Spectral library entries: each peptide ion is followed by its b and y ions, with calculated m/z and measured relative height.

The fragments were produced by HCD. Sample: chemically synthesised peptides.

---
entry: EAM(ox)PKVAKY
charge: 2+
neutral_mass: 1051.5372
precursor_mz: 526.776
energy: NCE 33
mass_to_charge: [182.081, 201.087, 310.176, 348.122, 353.218, 381.213, 426.736, 436.239, 462.255, 480.282, 672.339, 705.429, 743.376, 852.465, 871.471]
relInt: [860, 290, 320, 250, 160, 190, 370, 230, 150, 170, 110, 1000, 260, 190, 150]
ann: ["y1", "b2", "y2", "b3", "y6++", "y3", "y7++", "b8++", "y8++", "y4", "b6", "y6", "b7", "y7", "b8"]

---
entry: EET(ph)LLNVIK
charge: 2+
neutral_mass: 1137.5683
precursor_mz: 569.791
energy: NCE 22
mass_to_charge: [147.113, 259.092, 260.197, 359.265, 440.106, 473.308, 505.270, 586.392, 699.476, 880.490]
relInt: [400, 110, 340, 160, 60, 760, 50, 1000, 150, 160]
ann: ["y1", "b2", "y2", "y3", "b3", "y4", "y8++", "y5", "y6", "y7"]

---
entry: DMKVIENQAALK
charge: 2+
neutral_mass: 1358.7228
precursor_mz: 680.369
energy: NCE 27
mass_to_charge: [147.113, 247.075, 260.197, 331.234, 375.170, 387.211, 402.271, 474.238, 479.737, 515.255, 530.330, 550.774, 557.335, 587.322, 622.855, 644.373, 716.365, 773.415, 830.408, 886.499, 958.466, 985.568, 1029.503, 1100.541, 1113.663, 1213.625]
relInt: [130, 50, 140, 100, 230, 20, 70, 730, 40, 70, 40, 30, 730, 170, 620, 200, 60, 430, 10, 1000, 20, 660, 20, 60, 80, 40]
ann: ["y1", "b2", "y2", "y3", "b3", "y7++", "y4", "b4", "b8++", "b9++", "y5", "b10++", "y10++", "b5", "y11++", "y6", "b6", "y7", "b7", "y8", "b8", "y9", "b9", "b10", "y10", "b11"]

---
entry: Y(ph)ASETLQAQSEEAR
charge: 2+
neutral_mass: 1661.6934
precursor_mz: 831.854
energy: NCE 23
mass_to_charge: [175.119, 246.156, 315.074, 375.199, 402.106, 504.241, 531.149, 566.783, 591.273, 631.305, 632.196, 674.821, 719.332, 745.280, 790.369, 873.339, 918.428, 944.376, 1031.512, 1072.435, 1132.559, 1159.467, 1261.602, 1288.509, 1348.634, 1417.552, 1488.589]
relInt: [80, 120, 190, 120, 140, 110, 110, 50, 430, 40, 170, 390, 410, 230, 1000, 290, 880, 170, 450, 110, 530, 40, 120, 20, 60, 40, 20]
ann: ["y1", "y2", "b2", "y3", "b3", "y4", "b4", "y10++", "y5", "y11++", "b5", "y12++", "y6", "b6", "y7", "b7", "y8", "b8", "y9", "b9", "y10", "b10", "y11", "b11", "y12", "b12", "b13"]

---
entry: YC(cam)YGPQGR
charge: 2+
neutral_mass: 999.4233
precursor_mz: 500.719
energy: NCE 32
mass_to_charge: [175.119, 229.130, 232.140, 324.101, 339.172, 360.199, 419.187, 457.252, 514.273, 677.337, 837.367]
relInt: [40, 20, 60, 300, 10, 10, 60, 180, 530, 1000, 190]
ann: ["y1", "y4++", "y2", "b2", "y6++", "y3", "y7++", "y4", "y5", "y6", "y7"]

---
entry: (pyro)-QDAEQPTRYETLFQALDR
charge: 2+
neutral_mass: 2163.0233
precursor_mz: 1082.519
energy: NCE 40
mass_to_charge: [175.119, 290.146, 298.103, 403.230, 427.146, 474.267, 555.205, 602.326, 651.784, 652.257, 706.370, 749.394, 756.894, 805.420, 862.478, 869.450, 881.408, 909.406, 963.526, 969.489, 1072.469, 1092.568, 1201.512, 1255.632, 1302.560, 1415.644, 1562.712, 1690.771, 1761.808, 1989.919]
relInt: [1000, 100, 180, 70, 230, 140, 70, 80, 20, 10, 30, 120, 10, 70, 90, 120, 20, 60, 170, 240, 20, 120, 80, 180, 80, 80, 70, 20, 20, 50]
ann: ["y1", "y2", "b3", "y3", "b4", "y4", "b5", "y5", "b11++", "b6", "y11++", "y6", "y12++", "y13++", "y7", "y14++", "b15++", "b8", "y8", "y16++", "b9", "y9", "b10", "y10", "b11", "b12", "b13", "b14", "b15", "b17"]